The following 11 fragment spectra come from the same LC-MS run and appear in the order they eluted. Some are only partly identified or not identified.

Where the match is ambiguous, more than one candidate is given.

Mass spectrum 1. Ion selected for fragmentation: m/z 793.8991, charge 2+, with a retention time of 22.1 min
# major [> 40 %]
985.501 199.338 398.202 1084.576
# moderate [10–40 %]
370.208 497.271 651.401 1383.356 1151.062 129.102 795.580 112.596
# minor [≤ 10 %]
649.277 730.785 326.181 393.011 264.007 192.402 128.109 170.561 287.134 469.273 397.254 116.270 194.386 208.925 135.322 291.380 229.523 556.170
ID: not identified

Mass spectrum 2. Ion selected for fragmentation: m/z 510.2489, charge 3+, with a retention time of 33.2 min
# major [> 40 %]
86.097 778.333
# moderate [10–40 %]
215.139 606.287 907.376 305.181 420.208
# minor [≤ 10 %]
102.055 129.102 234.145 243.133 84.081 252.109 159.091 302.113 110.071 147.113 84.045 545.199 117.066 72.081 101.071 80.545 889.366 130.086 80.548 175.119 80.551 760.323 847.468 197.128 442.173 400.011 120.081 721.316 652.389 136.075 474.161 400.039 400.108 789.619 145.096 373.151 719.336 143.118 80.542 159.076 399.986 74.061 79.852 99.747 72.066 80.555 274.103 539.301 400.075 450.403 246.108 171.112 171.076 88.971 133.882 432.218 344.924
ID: not identified
A peptide near this m/z would explain some peaks: LEGDWDASK/2 at m/z 510.73, with y1 147.113, y2 234.145, b2 243.133, y3 305.181, y4 420.208, y5 606.287, y6 721.316, y7 778.333, y8 907.376

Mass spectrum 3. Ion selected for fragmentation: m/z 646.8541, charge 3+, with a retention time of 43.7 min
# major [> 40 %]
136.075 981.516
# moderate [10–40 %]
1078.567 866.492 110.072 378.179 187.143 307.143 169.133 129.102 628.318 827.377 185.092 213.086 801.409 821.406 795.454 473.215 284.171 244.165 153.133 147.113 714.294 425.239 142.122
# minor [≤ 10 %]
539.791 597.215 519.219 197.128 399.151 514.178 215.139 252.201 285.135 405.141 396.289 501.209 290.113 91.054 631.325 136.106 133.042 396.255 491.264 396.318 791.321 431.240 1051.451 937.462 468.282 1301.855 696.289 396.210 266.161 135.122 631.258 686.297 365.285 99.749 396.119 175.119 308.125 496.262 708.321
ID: unknown

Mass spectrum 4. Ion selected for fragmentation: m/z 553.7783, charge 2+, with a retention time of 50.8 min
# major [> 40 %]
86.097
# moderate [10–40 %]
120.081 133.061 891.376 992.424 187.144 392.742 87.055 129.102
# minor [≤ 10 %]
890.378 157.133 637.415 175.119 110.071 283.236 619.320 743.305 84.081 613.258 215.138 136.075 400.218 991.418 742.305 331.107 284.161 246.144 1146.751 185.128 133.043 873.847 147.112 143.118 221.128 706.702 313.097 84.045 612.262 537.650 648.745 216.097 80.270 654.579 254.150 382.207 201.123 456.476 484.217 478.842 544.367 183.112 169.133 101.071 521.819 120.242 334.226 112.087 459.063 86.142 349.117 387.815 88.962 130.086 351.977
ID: ALNTLC[Carbamidomethyl]STLN
Assignment confidence: 0.50
Runners-up: other - 0.50
Assignments:
| m/z | ion |
|---|---|
| 86.097 | imm. L/I |
| 87.055 | imm. N |
| 133.043 | imm. C(cam) |
| 133.061 | y1 |
| 157.133 | a2 |
| 185.128 | b2 |
| 246.144 | y2 |
| 331.107 | C[Carbamidomethyl]ST-H2O internal |
| 349.117 | C[Carbamidomethyl]ST internal |
| 382.207 | b4-H2O |
| 400.218 | b4 |

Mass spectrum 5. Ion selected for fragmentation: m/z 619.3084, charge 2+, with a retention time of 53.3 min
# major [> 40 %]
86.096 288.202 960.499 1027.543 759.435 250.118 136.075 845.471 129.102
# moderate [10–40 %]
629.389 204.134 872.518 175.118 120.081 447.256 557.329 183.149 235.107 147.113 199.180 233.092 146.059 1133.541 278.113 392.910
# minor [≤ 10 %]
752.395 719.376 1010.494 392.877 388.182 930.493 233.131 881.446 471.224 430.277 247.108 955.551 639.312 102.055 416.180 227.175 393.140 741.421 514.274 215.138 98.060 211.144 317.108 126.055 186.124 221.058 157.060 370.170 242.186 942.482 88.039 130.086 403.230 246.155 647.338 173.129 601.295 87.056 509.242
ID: NYDSEIIDLR
Assignment confidence: 0.80
Runners-up: other - 0.20
Assignments:
| m/z | ion |
|---|---|
| 86.096 | imm. L/I |
| 87.056 | a1 |
| 88.039 | imm. D |
| 102.055 | imm. E |
| 136.075 | imm. Y |
| 175.118 | y1 |
| 199.180 | II-CO internal |
| 227.175 | II internal |
| 250.118 | a2 |
| 278.113 | b2 |
| 288.202 | y2 |
| 393.140 | b3 |
| 403.230 | y3 |
| 845.471 | y7 |
| 942.482 | y8-H2O |
| 960.499 | y8 |

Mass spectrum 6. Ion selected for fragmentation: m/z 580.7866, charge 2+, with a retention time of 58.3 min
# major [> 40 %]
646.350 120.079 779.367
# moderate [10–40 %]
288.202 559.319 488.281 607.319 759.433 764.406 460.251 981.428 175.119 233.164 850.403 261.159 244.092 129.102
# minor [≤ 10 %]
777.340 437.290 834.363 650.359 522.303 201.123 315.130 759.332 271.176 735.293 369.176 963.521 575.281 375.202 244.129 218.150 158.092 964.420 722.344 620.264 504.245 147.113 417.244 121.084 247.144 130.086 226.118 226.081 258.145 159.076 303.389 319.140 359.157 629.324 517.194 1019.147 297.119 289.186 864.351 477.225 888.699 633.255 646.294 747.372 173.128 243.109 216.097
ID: [Gln->pyro-Glu]-QGDINQSFLR
Assignment confidence: 0.80
Runners-up: other - 0.20
Assignments:
| m/z | ion |
|---|---|
| 120.079 | imm. F |
| 121.084 | imm. F iso1 |
| 158.092 | y1-NH3 |
| 175.119 | y1 |
| 271.176 | y2-NH3 |
| 288.202 | y2 |
| 522.303 | y4 |
| 650.359 | y5 |
| 747.372 | y6-NH3 |
| 764.406 | y6 |

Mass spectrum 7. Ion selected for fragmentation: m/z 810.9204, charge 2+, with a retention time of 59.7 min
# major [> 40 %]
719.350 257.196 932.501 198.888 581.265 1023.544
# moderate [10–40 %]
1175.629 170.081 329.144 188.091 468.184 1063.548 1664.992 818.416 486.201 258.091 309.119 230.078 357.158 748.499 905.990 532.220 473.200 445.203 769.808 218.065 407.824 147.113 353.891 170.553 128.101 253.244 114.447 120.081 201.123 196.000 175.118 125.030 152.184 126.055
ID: unknown

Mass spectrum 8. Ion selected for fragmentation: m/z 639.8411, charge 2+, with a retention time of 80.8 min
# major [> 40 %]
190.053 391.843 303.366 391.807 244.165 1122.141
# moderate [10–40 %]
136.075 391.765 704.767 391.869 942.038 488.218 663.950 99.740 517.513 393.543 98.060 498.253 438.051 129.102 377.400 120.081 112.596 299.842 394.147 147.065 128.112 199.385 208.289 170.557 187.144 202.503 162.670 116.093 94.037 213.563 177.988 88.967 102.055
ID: [Acetyl]-M[Oxidation]INAFSSLLPK
Assignment confidence: 0.35
Runners-up: other - 0.65
Assignments:
| m/z | ion |
|---|---|
| 120.081 | imm. F |
| 129.102 | y1-H2O |
| 190.053 | b1 |
| 244.165 | y2 |
| 488.218 | b4 |

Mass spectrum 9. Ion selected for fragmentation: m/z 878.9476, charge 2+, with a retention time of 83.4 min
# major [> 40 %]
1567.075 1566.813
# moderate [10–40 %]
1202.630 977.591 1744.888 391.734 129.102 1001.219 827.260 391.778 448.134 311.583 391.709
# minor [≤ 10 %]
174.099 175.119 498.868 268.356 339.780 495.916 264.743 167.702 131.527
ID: none found

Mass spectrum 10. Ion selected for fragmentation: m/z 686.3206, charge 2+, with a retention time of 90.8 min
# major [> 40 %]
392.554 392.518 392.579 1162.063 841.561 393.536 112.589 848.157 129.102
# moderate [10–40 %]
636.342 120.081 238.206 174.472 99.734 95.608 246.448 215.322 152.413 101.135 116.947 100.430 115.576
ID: none found

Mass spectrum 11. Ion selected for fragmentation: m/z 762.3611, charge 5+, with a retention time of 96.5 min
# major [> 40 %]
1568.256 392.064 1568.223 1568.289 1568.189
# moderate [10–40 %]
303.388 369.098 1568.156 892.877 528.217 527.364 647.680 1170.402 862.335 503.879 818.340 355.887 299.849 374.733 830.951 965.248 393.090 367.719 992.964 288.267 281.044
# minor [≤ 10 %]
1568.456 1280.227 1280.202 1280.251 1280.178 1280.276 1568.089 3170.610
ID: no peptide assigned

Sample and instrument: Sampled organism(s): Schistosoma mansoni. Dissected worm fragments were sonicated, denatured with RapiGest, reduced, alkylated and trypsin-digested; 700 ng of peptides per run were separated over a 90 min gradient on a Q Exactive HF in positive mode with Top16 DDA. Sample details: material: esophageal fragment of adult worm; time: adult, 45 days after mouse infection. Digestion of the proteins employed trypsin. Acquisition instrument: Q Exactive HF.